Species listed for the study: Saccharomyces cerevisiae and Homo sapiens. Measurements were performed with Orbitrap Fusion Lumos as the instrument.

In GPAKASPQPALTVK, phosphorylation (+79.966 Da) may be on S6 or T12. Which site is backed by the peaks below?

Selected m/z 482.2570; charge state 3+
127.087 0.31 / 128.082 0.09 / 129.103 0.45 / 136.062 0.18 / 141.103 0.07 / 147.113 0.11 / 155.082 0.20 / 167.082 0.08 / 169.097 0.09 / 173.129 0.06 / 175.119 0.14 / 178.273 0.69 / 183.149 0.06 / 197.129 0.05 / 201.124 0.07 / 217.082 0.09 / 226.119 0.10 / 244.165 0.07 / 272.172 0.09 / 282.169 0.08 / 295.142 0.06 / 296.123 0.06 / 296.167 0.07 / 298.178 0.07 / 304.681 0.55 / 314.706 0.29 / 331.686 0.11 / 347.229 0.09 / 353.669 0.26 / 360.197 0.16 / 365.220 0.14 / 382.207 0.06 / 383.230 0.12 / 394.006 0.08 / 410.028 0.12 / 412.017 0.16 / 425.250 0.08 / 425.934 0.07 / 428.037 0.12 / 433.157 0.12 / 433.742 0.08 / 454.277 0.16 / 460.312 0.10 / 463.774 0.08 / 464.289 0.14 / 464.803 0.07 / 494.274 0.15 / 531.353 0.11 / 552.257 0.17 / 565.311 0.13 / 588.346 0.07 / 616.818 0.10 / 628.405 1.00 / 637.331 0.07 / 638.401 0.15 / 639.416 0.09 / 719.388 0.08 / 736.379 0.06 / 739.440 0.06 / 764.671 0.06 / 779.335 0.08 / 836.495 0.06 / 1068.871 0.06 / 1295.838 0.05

Site assignment: S6 (GPAKAS[+79.9663]PQPALTVK). The modification must be on S6, not on T12, to fit y6++ at 314.706, y5 at 531.353 and y6 at 628.405.

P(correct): 99%
Marked peaks: 147.113 y1 +K, 347.229 y3 +TV, 460.312 y4 +L, 531.353 y5 +A, 628.405 y6 +P, 314.706 y6++, 155.082 b2 +GP, 226.119 b3 +A, 425.250 b5 +KA, 129.103 y1-H2O, 739.440 y7-NH3, 836.495 y8-NH3, 637.331 y12-NH3++, 169.097 b4-NH3++, 494.274 b6-H3PO4, 296.167 b7-H3PO4++, 719.388 b8-H3PO4, 360.197 b8-H3PO4++, 127.087 a2, 383.230 internal-PALT